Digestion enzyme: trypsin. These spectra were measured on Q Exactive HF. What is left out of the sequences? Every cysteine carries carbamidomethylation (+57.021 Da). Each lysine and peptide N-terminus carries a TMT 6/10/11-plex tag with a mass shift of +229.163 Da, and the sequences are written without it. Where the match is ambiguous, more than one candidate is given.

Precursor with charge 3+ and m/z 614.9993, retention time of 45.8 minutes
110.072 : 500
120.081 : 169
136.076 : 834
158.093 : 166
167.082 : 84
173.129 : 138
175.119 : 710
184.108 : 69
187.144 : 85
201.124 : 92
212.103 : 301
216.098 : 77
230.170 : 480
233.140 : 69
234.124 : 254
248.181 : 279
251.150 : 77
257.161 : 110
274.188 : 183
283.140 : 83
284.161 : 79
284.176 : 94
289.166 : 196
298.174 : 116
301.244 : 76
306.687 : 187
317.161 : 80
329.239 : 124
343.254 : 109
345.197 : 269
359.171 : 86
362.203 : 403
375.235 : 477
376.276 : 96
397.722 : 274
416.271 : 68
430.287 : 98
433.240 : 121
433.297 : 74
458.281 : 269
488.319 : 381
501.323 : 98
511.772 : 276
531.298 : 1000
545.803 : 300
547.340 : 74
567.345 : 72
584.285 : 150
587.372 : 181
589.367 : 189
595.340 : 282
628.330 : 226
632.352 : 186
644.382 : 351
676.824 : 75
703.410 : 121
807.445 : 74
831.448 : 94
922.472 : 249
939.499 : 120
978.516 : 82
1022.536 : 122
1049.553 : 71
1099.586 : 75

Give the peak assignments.
175.12 is y1 +R, 274.19 is y2 +V, 632.35 is y5 +PNF, 831.45 is y7 +AQ, 978.52 is y8 +F, 1049.55 is y9 +A, 345.20 is b1 +D, 458.28 is b2 +I, 595.34 is b3 +H, 298.17 is b3 2+, 362.20 is b4 2+ +Q, 397.72 is b5 2+ +A, 433.24 is b6 2+ +A, 158.09 is y1-NH3, 257.16 is y2-NH3, 289.17 is b3-H2O 2+, 430.29 is a2, 567.35 is a3, 359.17 is int. PNF, 110.07 is immonium H, 120.08 is immonium F, 230.17 is cleaved tag

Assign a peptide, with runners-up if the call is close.
#1 DIHQAAFAQPNFVR, firm

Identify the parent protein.
Polyamine aminopropyltransferase (speE, Q31QK9), residues 265 to 278.